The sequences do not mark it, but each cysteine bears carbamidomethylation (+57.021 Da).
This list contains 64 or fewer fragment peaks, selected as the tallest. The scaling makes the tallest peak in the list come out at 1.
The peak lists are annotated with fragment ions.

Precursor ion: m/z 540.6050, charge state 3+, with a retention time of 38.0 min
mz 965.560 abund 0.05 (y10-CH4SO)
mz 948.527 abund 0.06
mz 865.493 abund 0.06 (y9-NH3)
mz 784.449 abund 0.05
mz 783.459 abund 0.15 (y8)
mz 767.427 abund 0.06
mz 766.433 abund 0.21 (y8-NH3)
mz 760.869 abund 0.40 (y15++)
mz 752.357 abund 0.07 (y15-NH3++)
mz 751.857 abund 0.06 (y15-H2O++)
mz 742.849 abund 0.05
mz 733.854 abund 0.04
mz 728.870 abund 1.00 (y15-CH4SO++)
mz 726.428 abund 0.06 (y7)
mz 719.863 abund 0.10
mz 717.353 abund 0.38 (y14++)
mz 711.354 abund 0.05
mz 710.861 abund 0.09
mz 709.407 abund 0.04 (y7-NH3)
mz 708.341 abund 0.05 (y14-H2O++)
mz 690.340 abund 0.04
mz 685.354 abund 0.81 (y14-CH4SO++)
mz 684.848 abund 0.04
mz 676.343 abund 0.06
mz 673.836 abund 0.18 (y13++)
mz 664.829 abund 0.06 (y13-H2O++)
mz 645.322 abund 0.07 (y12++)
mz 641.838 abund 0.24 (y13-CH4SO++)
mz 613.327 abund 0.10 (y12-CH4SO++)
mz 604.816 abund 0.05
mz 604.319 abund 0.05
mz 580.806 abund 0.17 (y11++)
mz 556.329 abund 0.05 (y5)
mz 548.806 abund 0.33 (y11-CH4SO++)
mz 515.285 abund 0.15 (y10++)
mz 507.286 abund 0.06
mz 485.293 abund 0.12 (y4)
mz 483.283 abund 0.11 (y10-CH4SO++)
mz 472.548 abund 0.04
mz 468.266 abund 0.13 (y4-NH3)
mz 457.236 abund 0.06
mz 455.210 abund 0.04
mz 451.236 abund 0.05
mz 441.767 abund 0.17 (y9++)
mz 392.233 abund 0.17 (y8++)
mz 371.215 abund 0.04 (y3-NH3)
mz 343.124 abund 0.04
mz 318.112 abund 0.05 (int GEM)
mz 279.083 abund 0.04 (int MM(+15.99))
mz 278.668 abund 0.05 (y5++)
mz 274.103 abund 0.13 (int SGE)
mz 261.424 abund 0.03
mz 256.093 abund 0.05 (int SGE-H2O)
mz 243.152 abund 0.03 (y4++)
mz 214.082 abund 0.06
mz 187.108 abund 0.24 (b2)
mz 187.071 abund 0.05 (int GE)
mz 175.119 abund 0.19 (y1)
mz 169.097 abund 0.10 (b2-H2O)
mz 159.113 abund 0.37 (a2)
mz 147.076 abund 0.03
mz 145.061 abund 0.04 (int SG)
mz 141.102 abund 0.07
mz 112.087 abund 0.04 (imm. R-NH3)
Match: VSSGEMM(+15.99)VGGLAPGRR
Reliability: 55%
Alternative assignments: VSSGEM(+15.99)MVGGLAPGRR 40%
Localization is not certain.

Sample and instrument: The biological material was derived from Homo sapiens. The sample: clinical group: histologically normal; time: adult; material: spinal cord; extract: basic reversed-phase peptide fractionation; method: basic reversed-phase fractionation, LTQ Orbitrap Elite; fraction: 07. Fragmentation was carried out by HCD.